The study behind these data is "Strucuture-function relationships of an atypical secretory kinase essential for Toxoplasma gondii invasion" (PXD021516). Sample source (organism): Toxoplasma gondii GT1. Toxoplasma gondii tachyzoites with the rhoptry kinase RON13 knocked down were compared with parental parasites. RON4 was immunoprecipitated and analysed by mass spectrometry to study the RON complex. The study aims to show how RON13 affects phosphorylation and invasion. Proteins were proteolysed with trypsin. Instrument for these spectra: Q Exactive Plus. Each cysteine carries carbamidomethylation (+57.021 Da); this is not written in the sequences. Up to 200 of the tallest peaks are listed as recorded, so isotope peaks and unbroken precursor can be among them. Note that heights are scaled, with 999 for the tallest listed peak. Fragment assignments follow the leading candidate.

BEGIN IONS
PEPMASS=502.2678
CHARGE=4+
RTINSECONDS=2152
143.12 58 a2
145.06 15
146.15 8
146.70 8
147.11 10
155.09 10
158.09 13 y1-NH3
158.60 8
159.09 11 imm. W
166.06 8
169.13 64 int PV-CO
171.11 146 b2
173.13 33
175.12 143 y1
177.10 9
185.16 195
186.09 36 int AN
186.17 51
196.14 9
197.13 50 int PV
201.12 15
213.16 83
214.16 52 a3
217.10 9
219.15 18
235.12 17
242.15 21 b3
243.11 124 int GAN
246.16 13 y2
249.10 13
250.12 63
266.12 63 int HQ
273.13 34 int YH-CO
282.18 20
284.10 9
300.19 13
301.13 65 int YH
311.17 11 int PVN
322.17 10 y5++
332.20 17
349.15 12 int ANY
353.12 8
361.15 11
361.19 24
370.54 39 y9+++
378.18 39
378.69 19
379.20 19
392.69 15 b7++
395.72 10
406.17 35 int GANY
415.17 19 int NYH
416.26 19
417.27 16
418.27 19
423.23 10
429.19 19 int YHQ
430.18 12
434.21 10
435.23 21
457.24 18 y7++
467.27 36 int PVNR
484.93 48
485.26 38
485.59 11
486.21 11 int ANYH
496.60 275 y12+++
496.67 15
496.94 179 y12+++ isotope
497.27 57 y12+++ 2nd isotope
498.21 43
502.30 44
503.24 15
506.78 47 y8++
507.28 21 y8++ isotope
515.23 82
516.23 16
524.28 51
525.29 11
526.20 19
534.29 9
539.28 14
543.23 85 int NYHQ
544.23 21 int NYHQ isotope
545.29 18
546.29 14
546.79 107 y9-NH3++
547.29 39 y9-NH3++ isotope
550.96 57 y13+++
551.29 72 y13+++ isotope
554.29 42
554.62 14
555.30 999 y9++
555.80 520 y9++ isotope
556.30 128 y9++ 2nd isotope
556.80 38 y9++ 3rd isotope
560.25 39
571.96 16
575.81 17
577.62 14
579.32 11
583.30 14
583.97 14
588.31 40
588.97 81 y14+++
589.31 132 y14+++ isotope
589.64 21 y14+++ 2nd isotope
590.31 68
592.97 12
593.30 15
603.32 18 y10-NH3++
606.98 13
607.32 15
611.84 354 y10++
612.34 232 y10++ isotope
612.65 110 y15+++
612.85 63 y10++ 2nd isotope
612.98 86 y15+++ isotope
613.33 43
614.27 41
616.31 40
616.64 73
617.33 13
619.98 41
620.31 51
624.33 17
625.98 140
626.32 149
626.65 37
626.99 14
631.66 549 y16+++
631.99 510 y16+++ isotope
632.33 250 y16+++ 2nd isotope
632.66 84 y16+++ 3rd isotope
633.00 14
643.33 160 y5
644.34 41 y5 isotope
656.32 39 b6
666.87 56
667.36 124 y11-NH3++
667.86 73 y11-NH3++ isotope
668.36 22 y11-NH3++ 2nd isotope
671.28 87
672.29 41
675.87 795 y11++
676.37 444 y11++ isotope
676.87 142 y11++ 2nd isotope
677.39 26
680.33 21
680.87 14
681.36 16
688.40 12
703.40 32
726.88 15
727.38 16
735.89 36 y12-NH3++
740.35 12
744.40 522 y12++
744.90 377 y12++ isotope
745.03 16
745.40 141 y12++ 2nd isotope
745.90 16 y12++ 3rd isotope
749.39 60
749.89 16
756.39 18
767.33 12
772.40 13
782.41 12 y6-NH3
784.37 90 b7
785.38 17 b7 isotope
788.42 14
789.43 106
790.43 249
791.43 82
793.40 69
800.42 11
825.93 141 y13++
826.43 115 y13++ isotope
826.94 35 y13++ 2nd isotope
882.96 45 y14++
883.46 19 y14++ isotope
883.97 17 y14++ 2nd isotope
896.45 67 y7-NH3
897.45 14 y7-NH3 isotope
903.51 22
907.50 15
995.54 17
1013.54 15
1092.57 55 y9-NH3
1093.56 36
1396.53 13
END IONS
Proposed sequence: LGANYHQIPVNRPWNAR
Conf.: 99%
PTMs: none
Formula: C90H136N30O23
Monoisotopic mass: 2005.0395 Da
Share of listed intensity explained: 74%
Bonds covered: 13 of 16
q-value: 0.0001
Protein: Peroxisomal catalase (Q9XZD5)
Organism: Toxoplasma gondii
Residues whose order the peaks leave open: N11-R12, P13-N15